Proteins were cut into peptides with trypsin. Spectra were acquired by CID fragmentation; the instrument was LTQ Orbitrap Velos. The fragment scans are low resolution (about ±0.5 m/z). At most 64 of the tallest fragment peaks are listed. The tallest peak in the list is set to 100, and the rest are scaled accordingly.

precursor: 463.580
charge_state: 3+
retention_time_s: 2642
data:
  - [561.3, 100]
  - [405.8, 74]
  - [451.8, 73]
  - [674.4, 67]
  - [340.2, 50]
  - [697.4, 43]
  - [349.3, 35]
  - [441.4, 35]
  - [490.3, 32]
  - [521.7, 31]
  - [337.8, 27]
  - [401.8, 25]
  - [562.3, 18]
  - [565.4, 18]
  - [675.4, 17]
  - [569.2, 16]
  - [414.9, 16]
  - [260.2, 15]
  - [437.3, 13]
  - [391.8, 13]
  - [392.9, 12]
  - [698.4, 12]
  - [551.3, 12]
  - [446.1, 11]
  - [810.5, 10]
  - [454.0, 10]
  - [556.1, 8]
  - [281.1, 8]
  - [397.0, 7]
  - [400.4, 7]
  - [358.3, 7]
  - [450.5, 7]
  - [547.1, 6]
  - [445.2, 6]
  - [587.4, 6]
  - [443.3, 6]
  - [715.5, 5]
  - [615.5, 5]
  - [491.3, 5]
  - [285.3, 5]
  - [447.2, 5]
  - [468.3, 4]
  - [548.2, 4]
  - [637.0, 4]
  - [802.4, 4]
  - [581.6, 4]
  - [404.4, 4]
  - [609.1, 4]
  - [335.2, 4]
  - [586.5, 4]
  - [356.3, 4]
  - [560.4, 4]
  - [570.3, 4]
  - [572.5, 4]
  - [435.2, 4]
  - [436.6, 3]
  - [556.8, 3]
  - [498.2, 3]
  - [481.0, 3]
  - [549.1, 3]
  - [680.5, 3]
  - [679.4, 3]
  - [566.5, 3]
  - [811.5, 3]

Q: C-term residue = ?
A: It is lysine (K).

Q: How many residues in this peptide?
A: A total of 12 residues.

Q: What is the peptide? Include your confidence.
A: EKDLTQLADDIK (99%)

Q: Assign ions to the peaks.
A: 260.2: y2, 337.8: y6²⁺, 349.3: b6-H2O²⁺, 401.8: y7²⁺, 405.8: b7-H2O²⁺, 414.9: b7²⁺, 441.4: b8-H2O²⁺, 490.3: y4, 491.3: y4 isotope, 561.3: y5, 562.3: y5 isotope, 565.4: b10²⁺, 569.2: b5-H2O, 587.4: b5, 674.4: y6, 675.4: y6 isotope, 715.5: b6, 802.4: y7, 810.5: b7-H2O, 811.5: b7-H2O isotope

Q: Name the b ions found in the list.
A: b5, b6, b7 and b10.

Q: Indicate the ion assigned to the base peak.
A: Ion: y5. m/z: 561.3. Corresponds to the last 5 residues (ADDIK), charge 1+.